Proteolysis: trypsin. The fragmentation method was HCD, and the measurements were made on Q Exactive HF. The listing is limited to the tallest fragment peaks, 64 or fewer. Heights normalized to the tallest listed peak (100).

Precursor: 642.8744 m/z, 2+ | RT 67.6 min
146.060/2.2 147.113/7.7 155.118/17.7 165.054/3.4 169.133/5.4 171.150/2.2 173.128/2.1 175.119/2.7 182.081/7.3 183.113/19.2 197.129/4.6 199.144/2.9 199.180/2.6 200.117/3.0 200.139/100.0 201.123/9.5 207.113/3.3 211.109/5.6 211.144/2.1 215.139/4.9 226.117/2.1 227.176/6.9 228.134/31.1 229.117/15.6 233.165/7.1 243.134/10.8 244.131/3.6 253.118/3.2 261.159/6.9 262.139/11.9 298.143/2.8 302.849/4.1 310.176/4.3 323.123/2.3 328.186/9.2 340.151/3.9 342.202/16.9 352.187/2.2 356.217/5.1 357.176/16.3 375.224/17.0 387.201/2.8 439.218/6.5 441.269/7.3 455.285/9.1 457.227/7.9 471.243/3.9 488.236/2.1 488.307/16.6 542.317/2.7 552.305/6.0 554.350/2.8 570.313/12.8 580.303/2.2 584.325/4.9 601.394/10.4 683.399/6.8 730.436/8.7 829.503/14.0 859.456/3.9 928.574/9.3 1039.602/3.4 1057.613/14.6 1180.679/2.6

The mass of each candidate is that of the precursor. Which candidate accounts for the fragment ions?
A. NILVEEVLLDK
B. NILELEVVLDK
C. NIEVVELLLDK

NIEVVELLLDK, candidate C. Matched fragment ions of the b and y series: 6 for A, 5 for B and 11 for C.

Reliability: 0.99
Explained peaks:
147.11 → y(1)
171.15 → int VV-CO
199.14 → int VV
199.18 → int LL-CO
200.14 → a(2)
201.12 → int EV-CO
211.11 → b(2)-NH3
215.14 → int IE-CO
227.18 → int LL
228.13 → b(2)
229.12 → int EV
243.13 → int IE
244.13 → y(2)-H2O
262.14 → y(2)
310.18 → int EVV-H2O
328.19 → int EVV
340.15 → b(3)-NH3
342.20 → int IEV
356.22 → int ELL
357.18 → b(3)
375.22 → y(3)
439.22 → b(4)-NH3
441.27 → int IEVV
455.29 → int VELL
457.23 → int EVVE
488.31 → y(4)
601.39 → y(5)
730.44 → y(6)
829.50 → y(7)
928.57 → y(8)
1039.60 → y(9)-H2O
1057.61 → y(9)